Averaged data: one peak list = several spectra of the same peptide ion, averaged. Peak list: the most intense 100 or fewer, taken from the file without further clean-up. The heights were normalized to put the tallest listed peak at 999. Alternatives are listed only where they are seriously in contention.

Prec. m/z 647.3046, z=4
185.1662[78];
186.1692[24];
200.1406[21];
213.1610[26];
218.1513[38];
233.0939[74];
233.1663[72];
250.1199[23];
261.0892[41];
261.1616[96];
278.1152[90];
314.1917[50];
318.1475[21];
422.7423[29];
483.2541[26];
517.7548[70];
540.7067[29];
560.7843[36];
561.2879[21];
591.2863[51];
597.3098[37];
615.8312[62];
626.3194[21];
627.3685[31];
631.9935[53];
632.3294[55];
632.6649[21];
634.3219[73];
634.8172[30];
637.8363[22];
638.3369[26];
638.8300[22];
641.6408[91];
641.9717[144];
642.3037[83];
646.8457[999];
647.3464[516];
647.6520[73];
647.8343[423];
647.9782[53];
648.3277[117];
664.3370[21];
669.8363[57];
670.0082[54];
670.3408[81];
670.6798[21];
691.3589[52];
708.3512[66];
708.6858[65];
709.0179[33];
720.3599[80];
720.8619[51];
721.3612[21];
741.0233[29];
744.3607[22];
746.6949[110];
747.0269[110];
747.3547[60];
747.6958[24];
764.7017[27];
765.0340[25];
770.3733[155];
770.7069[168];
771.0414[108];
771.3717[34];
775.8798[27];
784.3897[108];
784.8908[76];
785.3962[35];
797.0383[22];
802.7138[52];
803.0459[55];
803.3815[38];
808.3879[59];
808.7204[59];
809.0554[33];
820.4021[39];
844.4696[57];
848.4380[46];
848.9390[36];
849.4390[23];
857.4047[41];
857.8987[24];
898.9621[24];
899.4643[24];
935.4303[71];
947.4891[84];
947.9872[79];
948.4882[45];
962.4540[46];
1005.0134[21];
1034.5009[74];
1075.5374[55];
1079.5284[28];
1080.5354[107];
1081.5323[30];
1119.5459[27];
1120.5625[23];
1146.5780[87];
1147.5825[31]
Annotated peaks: [(627.3685, "y5"), (314.1917, "y5++"), (560.7843, "y9++"), (634.3219, "y10++"), (669.8363, "y11++"), (720.3599, "y12++"), (784.3897, "y13++"), (848.4380, "y14++"), (898.9621, "y15++"), (947.4891, "y16++"), (631.9935, "y16+++"), (670.0082, "y17+++"), (708.3512, "y18+++"), (1119.5459, "y19++"), (746.6949, "y19+++"), (770.3733, "y20+++"), (808.3879, "y21+++"), (278.1152, "b2"), (775.8798, "y13-NH3++"), (261.0892, "b2-NH3"), (250.1199, "a2"), (561.2879, "y9++ M+1"), (632.3294, "y16+++ M+1"), (632.6649, "y16+++ M+2"), (634.8172, "y10++ M+1"), (670.3408, "y17+++ M+1"), (670.6798, "y17+++ M+2"), (708.6858, "y18+++ M+1"), (709.0179, "y18+++ M+2"), (720.8619, "y12++ M+1"), (721.3612, "y12++ M+2"), (747.0269, "y19+++ M+1"), (747.3547, "y19+++ M+2"), (747.6958, "y19+++ M+3"), (770.7069, "y20+++ M+1"), (771.0414, "y20+++ M+2"), (771.3717, "y20+++ M+3"), (784.8908, "y13++ M+1"), (785.3962, "y13++ M+2"), (808.7204, "y21+++ M+1"), (809.0554, "y21+++ M+2"), (848.9390, "y14++ M+1"), (849.4390, "y14++ M+2"), (899.4643, "y15++ M+1"), (947.9872, "y16++ M+1"), (948.4882, "y16++ M+2")]
Hits:
  YNAN[Deamidated]DNPTKQTAFSQYDRPQAR	0.60
  YNANDN[Deamidated]PTKQTAFSQYDRPQAR	0.35
These differ only in where the modification sits.

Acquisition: The specimen is from Escherichia coli. MS/MS fragmentation: HCD.